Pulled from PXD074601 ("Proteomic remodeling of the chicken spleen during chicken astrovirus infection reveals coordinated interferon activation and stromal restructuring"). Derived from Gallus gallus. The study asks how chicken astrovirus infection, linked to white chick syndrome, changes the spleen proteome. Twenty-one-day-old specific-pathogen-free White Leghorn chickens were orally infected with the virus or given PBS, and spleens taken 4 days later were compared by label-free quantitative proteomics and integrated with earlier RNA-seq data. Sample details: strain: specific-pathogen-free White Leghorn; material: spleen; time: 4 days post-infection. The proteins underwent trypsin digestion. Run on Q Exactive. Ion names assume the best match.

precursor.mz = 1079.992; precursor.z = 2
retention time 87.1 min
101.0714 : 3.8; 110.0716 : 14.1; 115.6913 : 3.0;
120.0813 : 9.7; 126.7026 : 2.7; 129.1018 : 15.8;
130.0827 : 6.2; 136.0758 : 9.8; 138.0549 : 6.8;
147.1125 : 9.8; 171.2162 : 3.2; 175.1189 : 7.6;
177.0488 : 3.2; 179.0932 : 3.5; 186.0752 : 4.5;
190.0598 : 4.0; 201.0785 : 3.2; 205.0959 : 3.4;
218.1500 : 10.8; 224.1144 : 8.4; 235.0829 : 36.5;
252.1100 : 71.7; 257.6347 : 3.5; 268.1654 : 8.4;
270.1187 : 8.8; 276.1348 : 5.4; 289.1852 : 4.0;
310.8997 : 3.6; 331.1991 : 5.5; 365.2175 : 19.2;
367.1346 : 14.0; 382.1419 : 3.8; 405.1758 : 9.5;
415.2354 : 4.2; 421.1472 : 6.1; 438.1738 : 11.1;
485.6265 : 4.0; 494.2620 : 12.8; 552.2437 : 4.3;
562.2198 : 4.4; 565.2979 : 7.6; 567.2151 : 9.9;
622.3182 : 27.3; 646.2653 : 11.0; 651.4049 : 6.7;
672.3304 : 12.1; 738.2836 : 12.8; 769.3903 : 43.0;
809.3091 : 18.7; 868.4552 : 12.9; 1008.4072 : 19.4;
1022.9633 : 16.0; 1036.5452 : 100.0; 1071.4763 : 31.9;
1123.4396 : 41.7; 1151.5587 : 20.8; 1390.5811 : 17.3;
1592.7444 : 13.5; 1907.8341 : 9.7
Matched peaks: [(147.11, "y1"), (218.15, "y2"), (365.22, "y3"), (494.26, "y4"), (565.30, "y5"), (622.32, "y6"), (769.39, "y7"), (868.46, "y8"), (1036.55, "y10"), (1151.56, "y11"), (1592.74, "y16"), (1022.96, "y20 2+"), (252.11, "b2"), (367.13, "b3"), (438.17, "b4"), (567.22, "b5"), (738.28, "b7"), (809.31, "b8"), (1008.41, "b10"), (1123.44, "b11"), (562.22, "b11 2+"), (646.27, "b13 2+"), (1390.58, "b14"), (129.10, "y1-H2O"), (235.08, "b2-NH3"), (421.15, "b4-NH3"), (224.11, "a2"), (1071.48, "precursor-NH3 2+"), (205.10, "internal FG"), (268.17, "internal PAV"), (276.13, "internal FGA"), (405.18, "internal FGAE"), (415.24, "internal PAVF"), (101.07, "imm. Q"), (110.07, "imm. H"), (120.08, "imm. F")]
Top candidate: NHN[Deamidated]AEGNAAQDPAVFGAEFAK - 99%
PTMs: deamidation on N3 | Elemental formula: C93H135N27O33 | Share of listed intensity explained: 85% | Bonds covered: 17 of 20 | Residues the ladder does not order: G6-N7, A9-Q10, P12-A13